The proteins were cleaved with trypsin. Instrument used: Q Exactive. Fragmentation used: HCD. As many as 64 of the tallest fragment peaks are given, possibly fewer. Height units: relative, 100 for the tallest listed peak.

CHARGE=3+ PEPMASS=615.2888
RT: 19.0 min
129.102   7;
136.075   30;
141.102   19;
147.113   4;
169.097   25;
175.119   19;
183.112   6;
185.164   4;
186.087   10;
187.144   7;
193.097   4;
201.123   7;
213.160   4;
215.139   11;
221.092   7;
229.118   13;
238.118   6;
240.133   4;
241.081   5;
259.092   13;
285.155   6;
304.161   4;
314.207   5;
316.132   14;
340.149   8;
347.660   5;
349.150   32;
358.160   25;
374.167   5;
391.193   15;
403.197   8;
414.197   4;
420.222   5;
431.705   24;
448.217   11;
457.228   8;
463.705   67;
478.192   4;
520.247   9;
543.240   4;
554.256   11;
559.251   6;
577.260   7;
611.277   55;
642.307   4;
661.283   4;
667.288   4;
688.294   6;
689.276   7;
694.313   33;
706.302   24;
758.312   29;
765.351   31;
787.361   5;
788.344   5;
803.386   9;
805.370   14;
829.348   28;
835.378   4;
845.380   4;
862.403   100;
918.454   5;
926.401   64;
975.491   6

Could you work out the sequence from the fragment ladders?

Since the precursor at m/z 615.2888 has charge 3+, its neutral mass is 1842.845 Da.

y series read C-terminus first; origin at water plus a proton (19.018):
y1 175.119: +156.101 = R
y2 304.161: +129.042 = E
y3 391.193: +87.032 = S
y4 554.256: +163.063 = Y
y5 611.277: +57.021 = G
y6 758.312: +147.035 = M(+15.99)
y7 829.348: +71.036 = A
y8 926.401: +97.053 = P
Subtract the last y ion from the whole peptide (MH+): 917.45 = residues not identified by this step

b ions read from the N-terminal end; the starting point is a proton (1.007):
b2 221.092: +220.085 = a gap that could be G + Y
b3 349.150: +128.058 = Q
b4 448.217: +99.067 = V
b5 577.260: +129.043 = E
b6 706.302: +129.042 = E
b7 805.370: +99.068 = V
b8 918.454: +113.084 = L/I

Putting the steps together: {220.085}QVEEVLPAM(ox)GYSER. This is not a full sequence. Read L as L or I.

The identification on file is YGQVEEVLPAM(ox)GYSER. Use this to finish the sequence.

220.085 Da is YG, whose residues add up to 220.085.
The peptide's calculated mass is 1842.846 Da.

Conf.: 0.99
Peak assignments: 175.119: y1 +R, 304.161: y2 +E, 391.193: y3 +S, 554.256: y4 +Y, 611.277: y5 +G, 758.312: y6 +M(ox), 829.348: y7 +A, 926.401: y8 +P, 463.705: y8^2, 520.247: y9^2 +L, 221.092: b2 +YG, 349.150: b3 +Q, 448.217: b4 +V, 577.260: b5 +E, 706.302: b6 +E, 805.370: b7 +V, 918.454: b8 +L, 374.167: y3-17, 694.313: y6-64, 765.351: y7-64, 862.403: y8-64, 431.705: y8-64^2, 975.491: y9-64, 803.386: y14-18^2, 559.251: b5-18, 688.294: b6-18, 689.276: b6-17, 787.361: b7-18, 788.344: b7-17, 193.097: a2, 420.222: a4, 141.102: int(PA-28), 169.097: int(PA), 185.164: int(VL-28), 186.087: int(GQ), 201.123: int(VE-28), 213.160: int(VL), 229.118: int(VE), 241.081: int(EE-18), 259.092: int(EE), 285.155: int(GQV), 316.132: int(PAM(ox)), 340.149: int(VEE-18), 358.160: int(VEE), 414.197: int(GQVE), 457.228: int(VEEV), 136.075: Imm-Y